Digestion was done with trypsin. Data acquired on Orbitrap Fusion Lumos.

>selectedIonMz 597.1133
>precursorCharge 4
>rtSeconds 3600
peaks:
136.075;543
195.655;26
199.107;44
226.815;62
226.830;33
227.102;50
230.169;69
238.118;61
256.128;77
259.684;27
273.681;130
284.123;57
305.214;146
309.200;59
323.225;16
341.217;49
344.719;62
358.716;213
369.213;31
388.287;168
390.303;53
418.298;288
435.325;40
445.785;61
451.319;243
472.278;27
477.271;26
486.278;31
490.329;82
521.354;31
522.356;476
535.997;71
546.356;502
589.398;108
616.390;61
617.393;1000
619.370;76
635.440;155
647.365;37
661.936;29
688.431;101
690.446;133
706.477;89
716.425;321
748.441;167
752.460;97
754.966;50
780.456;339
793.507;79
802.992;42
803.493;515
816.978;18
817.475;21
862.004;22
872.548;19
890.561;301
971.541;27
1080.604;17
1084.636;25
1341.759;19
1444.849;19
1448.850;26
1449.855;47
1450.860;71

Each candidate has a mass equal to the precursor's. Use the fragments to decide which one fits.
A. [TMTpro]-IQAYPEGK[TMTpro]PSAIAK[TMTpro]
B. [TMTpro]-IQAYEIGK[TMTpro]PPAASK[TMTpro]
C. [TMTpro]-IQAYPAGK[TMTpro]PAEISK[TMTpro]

A. In terms of matched b and y ions, the counts are 17 for A, 7 for B and 8 for C.

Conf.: near certain
Peak labels:
y1 451.319
y2 522.356
y3 635.440
y4 706.477
y5 793.507
y6 890.561
y6++ 445.785
y7++ 661.936
y8++ 690.446
y9++ 754.966
y10++ 803.493
y10+++ 535.997
b1 418.298
b2 546.356
b3 617.393
b4 780.456
b8++ 748.441
y6-H2O 872.548
a1 390.303
a3 589.398
a4 752.460
int. PE-CO 199.107
int. PE 227.102
int. PSA-H2O 238.118
int. PSA 256.128
int. PEG 284.123
int. PSAI 369.213
int. GK[TMTpro] 490.329
int. EGK[TMTpro] 619.370
int. K[TMTpro]PSA 688.431
int. PEGK[TMTpro] 716.425
immonium Y 136.075
cleaved tag 305.214